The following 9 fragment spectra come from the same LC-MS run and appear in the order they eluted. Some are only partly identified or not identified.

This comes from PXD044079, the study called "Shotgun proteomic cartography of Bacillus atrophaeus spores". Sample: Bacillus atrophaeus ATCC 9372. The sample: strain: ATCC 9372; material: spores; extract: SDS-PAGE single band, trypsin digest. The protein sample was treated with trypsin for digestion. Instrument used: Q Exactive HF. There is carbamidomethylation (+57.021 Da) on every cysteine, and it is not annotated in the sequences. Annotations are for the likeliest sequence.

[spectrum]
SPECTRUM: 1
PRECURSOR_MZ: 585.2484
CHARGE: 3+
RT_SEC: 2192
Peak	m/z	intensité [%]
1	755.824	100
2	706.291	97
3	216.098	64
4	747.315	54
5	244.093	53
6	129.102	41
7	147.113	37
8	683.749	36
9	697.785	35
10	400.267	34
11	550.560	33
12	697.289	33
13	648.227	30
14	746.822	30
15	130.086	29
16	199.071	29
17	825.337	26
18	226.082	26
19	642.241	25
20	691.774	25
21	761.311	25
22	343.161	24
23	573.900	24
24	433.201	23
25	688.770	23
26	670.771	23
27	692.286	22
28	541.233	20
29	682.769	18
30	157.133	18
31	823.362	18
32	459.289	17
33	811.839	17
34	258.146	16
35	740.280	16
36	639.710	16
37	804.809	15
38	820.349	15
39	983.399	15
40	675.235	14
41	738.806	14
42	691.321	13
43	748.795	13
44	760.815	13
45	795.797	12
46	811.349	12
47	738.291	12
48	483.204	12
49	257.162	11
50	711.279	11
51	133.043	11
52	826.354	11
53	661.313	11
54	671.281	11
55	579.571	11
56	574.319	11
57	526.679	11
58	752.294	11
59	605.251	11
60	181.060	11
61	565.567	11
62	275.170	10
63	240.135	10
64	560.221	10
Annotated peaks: -
Putative IDs: no peptide assigned

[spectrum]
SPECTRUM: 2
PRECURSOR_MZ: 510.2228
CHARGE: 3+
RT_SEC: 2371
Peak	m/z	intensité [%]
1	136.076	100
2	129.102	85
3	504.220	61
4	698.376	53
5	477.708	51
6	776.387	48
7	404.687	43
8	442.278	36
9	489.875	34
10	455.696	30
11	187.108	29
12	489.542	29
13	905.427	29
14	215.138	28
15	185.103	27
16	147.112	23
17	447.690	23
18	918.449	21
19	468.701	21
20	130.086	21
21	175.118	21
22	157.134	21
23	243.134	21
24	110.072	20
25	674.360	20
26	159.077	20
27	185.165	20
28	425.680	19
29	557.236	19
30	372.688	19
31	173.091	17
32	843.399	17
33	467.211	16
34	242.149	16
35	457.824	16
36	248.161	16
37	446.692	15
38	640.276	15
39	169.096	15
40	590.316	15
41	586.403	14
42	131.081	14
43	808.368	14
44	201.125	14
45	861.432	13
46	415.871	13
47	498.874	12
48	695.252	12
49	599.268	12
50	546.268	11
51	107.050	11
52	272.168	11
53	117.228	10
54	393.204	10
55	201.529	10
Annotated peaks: -
Putative IDs: unidentified

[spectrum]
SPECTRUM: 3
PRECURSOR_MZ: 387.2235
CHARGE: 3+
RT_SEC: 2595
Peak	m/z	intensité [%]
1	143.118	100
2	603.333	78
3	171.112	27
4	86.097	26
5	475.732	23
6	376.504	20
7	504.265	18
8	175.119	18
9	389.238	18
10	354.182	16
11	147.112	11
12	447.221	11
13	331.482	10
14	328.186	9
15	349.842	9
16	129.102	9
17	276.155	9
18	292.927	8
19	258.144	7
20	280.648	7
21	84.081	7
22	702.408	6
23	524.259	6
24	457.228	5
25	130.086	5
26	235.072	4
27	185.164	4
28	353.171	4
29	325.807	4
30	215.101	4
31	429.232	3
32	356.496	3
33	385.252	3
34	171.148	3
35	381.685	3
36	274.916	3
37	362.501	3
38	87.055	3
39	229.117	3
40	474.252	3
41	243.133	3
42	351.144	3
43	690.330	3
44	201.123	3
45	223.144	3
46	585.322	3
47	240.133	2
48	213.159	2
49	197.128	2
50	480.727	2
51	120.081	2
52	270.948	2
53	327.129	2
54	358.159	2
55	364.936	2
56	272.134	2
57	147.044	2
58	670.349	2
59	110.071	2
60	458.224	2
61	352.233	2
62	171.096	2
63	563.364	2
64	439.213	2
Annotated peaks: -
Putative IDs: no peptide assigned

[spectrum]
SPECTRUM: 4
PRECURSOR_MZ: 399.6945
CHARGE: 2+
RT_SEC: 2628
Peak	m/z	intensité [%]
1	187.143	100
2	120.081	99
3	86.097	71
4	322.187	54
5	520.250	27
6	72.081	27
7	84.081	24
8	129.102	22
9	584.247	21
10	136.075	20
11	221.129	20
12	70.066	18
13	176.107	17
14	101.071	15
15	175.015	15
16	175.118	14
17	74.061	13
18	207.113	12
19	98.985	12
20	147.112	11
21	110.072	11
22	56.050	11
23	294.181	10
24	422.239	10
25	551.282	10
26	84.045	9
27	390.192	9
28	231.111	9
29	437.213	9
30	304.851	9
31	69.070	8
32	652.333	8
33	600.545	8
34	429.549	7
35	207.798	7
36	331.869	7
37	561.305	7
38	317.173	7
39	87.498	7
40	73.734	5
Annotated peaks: -
Putative IDs: none found

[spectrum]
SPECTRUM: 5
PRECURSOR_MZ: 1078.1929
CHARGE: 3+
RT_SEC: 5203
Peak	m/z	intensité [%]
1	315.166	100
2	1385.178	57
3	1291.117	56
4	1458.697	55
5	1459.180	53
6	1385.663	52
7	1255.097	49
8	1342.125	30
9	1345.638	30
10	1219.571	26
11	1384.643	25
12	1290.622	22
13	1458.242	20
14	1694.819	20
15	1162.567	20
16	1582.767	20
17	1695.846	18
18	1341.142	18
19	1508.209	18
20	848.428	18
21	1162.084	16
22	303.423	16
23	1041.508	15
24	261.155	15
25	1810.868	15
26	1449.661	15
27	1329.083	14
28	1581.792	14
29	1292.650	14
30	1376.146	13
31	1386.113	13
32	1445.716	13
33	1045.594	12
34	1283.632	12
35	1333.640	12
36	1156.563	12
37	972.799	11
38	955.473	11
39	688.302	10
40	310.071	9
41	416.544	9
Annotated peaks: -
Putative IDs: none found

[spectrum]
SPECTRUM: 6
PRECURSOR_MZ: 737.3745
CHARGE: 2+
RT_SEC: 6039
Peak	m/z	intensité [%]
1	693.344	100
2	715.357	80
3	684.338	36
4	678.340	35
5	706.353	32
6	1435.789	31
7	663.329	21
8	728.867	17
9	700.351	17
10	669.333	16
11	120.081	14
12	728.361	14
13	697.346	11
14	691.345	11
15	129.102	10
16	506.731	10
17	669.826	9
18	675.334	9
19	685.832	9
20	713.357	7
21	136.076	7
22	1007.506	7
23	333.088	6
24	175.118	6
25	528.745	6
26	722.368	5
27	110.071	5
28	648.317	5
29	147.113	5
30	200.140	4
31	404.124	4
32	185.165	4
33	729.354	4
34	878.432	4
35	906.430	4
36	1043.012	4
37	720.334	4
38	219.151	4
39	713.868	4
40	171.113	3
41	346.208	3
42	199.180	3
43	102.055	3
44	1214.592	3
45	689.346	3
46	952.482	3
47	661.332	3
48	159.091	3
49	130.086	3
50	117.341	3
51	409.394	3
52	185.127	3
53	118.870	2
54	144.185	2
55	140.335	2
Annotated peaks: -
Putative IDs: not identified

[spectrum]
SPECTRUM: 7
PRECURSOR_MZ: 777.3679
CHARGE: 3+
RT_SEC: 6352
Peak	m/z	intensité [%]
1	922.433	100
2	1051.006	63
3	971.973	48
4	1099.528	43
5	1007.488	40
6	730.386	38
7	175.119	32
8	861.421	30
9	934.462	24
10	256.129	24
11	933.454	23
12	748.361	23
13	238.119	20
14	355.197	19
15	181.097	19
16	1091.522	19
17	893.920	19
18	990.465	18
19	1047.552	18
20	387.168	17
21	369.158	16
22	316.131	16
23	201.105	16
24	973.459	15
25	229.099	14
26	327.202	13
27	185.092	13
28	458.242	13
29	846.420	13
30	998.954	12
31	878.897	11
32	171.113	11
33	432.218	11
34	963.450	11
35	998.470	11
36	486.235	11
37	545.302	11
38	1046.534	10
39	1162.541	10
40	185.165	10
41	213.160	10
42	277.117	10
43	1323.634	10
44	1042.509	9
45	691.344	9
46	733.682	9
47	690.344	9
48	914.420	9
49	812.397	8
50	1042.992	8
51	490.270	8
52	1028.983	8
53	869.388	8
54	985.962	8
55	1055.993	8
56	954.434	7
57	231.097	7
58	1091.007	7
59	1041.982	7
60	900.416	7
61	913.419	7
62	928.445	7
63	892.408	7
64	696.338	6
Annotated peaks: -
Putative IDs: unidentified

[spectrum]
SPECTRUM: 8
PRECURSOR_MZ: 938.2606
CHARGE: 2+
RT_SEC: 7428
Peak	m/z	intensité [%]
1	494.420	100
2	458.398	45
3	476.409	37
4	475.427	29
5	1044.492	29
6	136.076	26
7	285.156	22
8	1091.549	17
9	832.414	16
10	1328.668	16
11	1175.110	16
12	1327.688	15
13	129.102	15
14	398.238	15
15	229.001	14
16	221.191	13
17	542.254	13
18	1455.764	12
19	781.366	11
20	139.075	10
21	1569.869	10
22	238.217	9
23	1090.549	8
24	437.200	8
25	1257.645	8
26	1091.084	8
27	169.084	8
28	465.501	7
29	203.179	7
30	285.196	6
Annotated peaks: -
Putative IDs: none found

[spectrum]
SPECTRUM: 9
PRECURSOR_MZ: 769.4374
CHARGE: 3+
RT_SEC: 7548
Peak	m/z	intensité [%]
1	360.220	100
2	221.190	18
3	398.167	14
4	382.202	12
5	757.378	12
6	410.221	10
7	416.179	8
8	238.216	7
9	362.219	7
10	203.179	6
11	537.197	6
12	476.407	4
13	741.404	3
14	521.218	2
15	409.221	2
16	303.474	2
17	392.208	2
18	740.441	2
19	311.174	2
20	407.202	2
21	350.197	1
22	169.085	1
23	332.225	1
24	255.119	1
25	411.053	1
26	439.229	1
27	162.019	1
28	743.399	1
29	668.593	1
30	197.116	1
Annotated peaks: -
Putative IDs: not identified